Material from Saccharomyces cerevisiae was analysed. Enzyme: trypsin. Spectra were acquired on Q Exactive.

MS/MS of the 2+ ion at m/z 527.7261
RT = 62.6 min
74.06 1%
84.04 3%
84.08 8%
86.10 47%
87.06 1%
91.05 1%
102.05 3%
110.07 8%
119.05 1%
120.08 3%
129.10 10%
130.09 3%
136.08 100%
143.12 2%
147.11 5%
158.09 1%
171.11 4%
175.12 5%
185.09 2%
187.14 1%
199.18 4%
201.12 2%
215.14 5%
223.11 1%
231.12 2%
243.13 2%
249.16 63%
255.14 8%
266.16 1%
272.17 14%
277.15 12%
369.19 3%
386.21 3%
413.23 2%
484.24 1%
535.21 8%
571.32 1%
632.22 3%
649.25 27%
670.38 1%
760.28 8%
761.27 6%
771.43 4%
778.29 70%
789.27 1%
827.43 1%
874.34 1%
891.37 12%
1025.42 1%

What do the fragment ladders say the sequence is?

Charge 2+ and m/z 527.7261 put the neutral mass of the precursor at 1053.438 Da.

y fragments, read from the C-terminus, starting with one water and one proton (19.018):
y1 175.12: +156.10 = R
y2 272.17: +97.05 = P
y3 386.21: +114.04 = N
y4 535.21: +149.00 = C(+45.99)
y5 649.25: +114.04 = N
y6 778.29: +129.04 = E
y7 891.37: +113.08 = L/I
Intact peptide (MH+) less the final y ion: 163.07 = Y

It matches YLENC(mmts)NPR, which is 1053.437 Da by calculation. The steps do not tell L from I, so the letters chosen there are not shown by the ladders.

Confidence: 0.99
Labelled peaks:
- 84.04: E-H2O immonium
- 86.10: L/I immonium
- 87.06: N immonium
- 102.05: E immonium
- 136.08: Y immonium
- 158.09: y1-NH3
- 175.12: y1
- 215.14: int(LE-CO)
- 243.13: int(LE)
- 249.16: a2
- 255.14: y2-NH3
- 272.17: y2
- 277.15: b2
- 369.19: y3-NH3
- 386.21: y3
- 535.21: y4
- 632.22: y5-NH3
- 649.25: y5
- 760.28: y6-H2O
- 761.27: y6-NH3
- 778.29: y6
- 874.34: y7-NH3
- 891.37: y7